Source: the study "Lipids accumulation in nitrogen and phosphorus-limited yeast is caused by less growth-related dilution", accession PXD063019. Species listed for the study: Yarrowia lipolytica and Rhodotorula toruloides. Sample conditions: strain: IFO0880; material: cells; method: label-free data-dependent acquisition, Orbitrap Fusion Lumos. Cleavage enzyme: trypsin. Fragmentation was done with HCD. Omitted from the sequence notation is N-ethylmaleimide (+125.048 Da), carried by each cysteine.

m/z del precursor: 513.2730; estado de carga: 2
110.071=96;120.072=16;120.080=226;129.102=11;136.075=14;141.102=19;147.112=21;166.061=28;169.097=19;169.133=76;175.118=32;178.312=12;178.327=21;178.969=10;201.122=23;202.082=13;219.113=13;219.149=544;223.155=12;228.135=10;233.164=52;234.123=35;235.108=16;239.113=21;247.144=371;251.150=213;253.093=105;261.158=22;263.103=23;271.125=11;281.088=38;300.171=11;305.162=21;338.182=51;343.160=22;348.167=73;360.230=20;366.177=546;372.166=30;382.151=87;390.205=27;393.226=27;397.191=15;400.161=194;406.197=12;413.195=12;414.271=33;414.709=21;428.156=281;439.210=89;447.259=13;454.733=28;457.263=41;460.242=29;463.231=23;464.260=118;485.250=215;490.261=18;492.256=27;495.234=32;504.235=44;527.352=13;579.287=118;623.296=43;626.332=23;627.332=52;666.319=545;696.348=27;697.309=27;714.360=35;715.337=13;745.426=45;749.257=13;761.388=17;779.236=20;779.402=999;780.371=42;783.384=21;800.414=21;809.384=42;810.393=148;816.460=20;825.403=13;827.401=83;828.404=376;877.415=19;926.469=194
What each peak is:
175.12: y1 +R
393.23: y3 +AF
464.26: y4 +A
579.29: y5 +D
666.32: y6 +S
779.40: y7 +L
390.21: y7(2+)
926.47: y8 +F
247.14: b2 +VF
360.23: b3 +L
447.26: b4 +S
305.16: y2-NH3
761.39: y7-H2O
454.73: y8-H2O(2+)
219.15: a2
201.12: internal LS
219.11: internal AF
233.16: internal FL-CO
261.16: internal FL
120.08: imm. F
Ranking:
  VFLSDAAFR, 99%
Mods: none
Theoretical neutral mass: 1024.5342 Da
Precursor error: -2.7 ppm
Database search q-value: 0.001